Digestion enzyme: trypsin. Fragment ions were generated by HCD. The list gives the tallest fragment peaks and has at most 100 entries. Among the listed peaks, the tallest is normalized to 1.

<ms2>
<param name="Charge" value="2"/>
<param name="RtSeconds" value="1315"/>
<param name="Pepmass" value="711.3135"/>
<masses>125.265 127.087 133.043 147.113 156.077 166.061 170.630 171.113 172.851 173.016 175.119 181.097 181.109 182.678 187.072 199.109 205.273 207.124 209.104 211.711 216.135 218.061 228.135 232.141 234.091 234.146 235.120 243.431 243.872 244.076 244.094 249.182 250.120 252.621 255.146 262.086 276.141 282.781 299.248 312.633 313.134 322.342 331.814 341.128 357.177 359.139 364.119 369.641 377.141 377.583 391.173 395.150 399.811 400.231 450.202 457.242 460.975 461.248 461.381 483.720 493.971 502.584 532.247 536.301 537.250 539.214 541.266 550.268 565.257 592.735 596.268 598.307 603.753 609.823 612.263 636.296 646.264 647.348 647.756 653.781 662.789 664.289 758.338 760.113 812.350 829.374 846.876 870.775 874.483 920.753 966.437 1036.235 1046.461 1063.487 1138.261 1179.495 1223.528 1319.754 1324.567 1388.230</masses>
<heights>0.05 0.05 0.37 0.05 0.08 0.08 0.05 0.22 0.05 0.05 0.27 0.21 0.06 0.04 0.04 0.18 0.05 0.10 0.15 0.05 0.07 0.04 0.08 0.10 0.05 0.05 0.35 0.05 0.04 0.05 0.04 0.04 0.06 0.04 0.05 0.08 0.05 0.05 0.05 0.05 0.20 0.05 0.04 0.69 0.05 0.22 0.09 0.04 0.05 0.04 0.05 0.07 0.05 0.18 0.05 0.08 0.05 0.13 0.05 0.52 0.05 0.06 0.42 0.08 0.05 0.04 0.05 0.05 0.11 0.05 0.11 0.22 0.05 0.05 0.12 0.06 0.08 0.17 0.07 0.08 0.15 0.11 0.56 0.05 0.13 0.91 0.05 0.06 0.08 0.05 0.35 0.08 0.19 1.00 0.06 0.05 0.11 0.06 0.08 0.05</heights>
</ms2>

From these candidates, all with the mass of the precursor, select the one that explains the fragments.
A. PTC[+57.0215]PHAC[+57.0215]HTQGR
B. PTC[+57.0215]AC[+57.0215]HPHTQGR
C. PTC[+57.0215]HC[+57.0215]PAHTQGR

A (PTC[+57.0215]PHAC[+57.0215]HTQGR).

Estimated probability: 99%
Annotation:
- immonium C(cam), 133.043
- a2+, 171.113
- y1+, 175.119
- b2-H2O+, 181.097
- int(HA-CO), 181.109
- b2+, 199.109
- int(PH-CO), 207.124
- int(HA), 209.104
- y2+, 232.141
- int(TC[+57.0215]-CO), 234.091
- int(PH), 235.120
- int(TC[+57.0215]-H2O), 244.076
- int(TC[+57.0215]), 262.086
- b3-H2O+, 341.128
- b3+, 359.139
- int(C[+57.0215]PH), 395.150
- y4+, 461.248
- y8++, 483.720
- y9++, 532.247
- y5+, 598.307
- y10-NH3++, 603.753
- y10++, 612.263
- a6+, 636.296
- y11-H2O++, 653.781
- y11++, 662.789
- b6+, 664.289
- y6+, 758.338
- y7-NH3+, 812.350
- y7+, 829.374
- y8+, 966.437
- y9-NH3+, 1046.461
- y9+, 1063.487
- y10+, 1223.528
- y11+, 1324.567